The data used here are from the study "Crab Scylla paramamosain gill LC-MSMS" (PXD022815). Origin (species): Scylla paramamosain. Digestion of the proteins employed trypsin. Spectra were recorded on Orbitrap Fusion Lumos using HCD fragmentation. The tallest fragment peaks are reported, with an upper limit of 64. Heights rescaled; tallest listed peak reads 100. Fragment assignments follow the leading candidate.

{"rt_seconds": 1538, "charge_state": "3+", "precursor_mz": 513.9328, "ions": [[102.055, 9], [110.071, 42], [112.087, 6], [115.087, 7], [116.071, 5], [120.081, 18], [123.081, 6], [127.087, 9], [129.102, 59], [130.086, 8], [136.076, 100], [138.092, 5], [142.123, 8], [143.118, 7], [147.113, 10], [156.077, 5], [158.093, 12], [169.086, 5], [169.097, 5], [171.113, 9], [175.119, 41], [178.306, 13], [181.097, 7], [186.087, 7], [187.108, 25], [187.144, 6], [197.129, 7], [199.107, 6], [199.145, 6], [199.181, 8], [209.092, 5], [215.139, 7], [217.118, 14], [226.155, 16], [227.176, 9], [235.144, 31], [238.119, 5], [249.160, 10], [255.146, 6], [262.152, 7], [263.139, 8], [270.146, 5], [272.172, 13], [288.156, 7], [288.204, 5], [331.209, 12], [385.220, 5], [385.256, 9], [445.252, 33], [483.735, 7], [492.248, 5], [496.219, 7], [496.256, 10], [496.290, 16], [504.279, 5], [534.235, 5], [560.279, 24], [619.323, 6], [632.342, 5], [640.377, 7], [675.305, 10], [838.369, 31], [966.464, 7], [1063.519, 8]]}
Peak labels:
immonium R-NH3: 112.087
immonium Y: 136.076
y1-NH3: 158.093
y1: 175.119
a2: 235.144
b2: 263.139
y3: 331.209
y4: 445.252
y8^2+: 483.735
y5: 560.279
y6: 675.305
y7: 838.369
y8: 966.464
y9: 1063.519
Matches:
* VYLTPKYDN[Deamidated]NGVR (0.85)
* VYLTPKYDNN[Deamidated]GVR (0.15)
The peaks do not settle the modification site.
PTMs: deamidation on N9 | Formula: C69H106N18O22 | Calculated mass: 1538.7729 Da | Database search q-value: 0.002 | Neutral mass: 1538.777 Da | Order not shown by the fragments: V1-Y2, L3-T4, G11-V12